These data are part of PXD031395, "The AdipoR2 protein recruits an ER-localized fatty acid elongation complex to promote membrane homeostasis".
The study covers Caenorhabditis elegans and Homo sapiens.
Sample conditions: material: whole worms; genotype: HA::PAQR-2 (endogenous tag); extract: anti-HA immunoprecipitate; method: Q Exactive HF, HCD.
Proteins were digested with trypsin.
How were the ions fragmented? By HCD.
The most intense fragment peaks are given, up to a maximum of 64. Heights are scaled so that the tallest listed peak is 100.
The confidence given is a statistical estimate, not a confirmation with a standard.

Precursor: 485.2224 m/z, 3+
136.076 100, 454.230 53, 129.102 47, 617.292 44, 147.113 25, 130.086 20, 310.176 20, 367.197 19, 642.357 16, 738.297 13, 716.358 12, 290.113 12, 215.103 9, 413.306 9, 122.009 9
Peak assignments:
ion	m/z
y1-H2O	129.102
y1-NH3	130.086
imm Y	136.076
y1	147.113
y2	310.176
y3	367.197
y4	454.230
y5	617.292
y6	716.358
b6	738.297
Top hit: MKVETC[+45.9877]VYSGYK
ID confidence: 99%
Modifications: methylthio (MMTS) blocking on C6; Bond coverage: 6 of 11; Source protein: Large ribosomal subunit protein eL24 (rpl-24, O01868); Taxon: Caenorhabditis elegans; Measured neutral mass: 1452.645 Da; Order not shown by the fragments: M1-C6